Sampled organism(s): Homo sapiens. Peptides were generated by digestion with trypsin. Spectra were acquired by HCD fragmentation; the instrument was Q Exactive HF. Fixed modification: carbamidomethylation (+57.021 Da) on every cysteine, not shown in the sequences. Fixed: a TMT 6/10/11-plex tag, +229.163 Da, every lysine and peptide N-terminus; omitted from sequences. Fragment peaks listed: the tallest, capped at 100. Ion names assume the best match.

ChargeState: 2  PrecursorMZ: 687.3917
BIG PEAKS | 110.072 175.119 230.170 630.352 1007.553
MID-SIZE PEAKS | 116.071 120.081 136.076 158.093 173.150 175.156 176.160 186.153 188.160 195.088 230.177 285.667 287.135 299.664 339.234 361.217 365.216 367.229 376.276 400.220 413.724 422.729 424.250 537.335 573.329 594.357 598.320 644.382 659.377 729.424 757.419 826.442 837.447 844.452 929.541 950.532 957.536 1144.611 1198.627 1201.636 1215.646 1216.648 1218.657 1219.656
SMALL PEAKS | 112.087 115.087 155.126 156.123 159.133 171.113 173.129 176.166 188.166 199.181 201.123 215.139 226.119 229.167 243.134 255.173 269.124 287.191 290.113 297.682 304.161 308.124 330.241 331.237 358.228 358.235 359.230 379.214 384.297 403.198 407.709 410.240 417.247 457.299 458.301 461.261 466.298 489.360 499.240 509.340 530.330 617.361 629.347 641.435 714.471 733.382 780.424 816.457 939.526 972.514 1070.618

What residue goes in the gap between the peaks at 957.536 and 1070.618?
The distance between the peaks is 113.082, which fits the residue mass of leucine or isoleucine (L/I), 113.084.

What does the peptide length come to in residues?
Number of residues: 10.

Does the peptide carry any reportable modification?
No reportable modification.

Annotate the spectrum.
y1 at 175.119, y2 at 304.161, y3 at 417.247, y4 at 530.330, y5 at 617.361, y6 at 780.424, y7 at 837.447, y8 at 950.532, y9 at 1007.553, b1 at 367.229, b2 at 424.250, b3 at 537.335, b4 at 594.357, b5 at 757.419, b5^2+ at 379.214, b6 at 844.452, b6^2+ at 422.729, b7 at 957.536, b8 at 1070.618, y1-NH3 at 158.093, y2-NH3 at 287.135, y3-NH3 at 400.220, b6-H2O at 826.442, b6-H2O^2+ at 413.724, b7-H2O at 939.526, a1 at 339.234, a3 at 509.340, a5 at 729.424, a6 at 816.457, a7 at 929.541, internal-GYS-H2O at 290.113, internal-GYS at 308.124, H immonium at 110.072, R-NH3 immonium at 112.087, Y immonium at 136.076, intact tag at 230.170

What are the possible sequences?
HGLGYSLLER
Est. probability: 0.99

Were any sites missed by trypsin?
Zero missed sites.

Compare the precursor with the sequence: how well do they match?
With a calculated m/z of 687.3906, the error comes to +1.6 ppm.